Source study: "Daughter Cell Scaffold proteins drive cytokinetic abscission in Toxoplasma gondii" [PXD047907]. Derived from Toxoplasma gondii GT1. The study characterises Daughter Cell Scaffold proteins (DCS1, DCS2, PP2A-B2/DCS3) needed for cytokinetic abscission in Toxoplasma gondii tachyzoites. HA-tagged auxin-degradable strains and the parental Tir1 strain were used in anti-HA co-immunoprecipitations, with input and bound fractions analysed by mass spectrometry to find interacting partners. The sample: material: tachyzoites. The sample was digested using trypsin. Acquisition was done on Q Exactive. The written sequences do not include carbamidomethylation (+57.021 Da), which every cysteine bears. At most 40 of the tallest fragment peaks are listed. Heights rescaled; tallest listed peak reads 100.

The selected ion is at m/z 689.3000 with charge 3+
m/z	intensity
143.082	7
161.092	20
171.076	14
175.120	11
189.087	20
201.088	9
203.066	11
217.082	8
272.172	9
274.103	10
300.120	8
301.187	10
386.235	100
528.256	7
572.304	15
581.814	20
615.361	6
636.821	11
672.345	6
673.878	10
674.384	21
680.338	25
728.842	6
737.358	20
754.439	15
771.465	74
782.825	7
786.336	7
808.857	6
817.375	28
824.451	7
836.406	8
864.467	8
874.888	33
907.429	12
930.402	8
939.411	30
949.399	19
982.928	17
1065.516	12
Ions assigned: y6^2+ (386.235), y6 (771.465), y14^2+ (874.888), y15^2+ (939.411), y13^2+ (817.375), y11^2+ (680.338), b2 (189.087), a2 (161.092), y12^2+ (737.358), y16^2+ (982.928), y6-17 (754.439), y9^2+ (572.304), b2-18 (171.076), y10^2+ (636.821), y1 (175.120), y2 (272.172), y15-18^2+ (930.402), internal SE (217.082), b3-18 (300.120), y13-17^2+ (808.857), y12-17^2+ (728.842)
Leading candidate: TSEDCNSEQEDPFVRPR
Assignment confidence: 99%
Molecular formula: C83H128N26O34S | Monoisotopic mass: 2064.8807 Da | Precursor error: -1.2 ppm | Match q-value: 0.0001 | Order not fixed by the main ion series: Q9-D11, P12-R15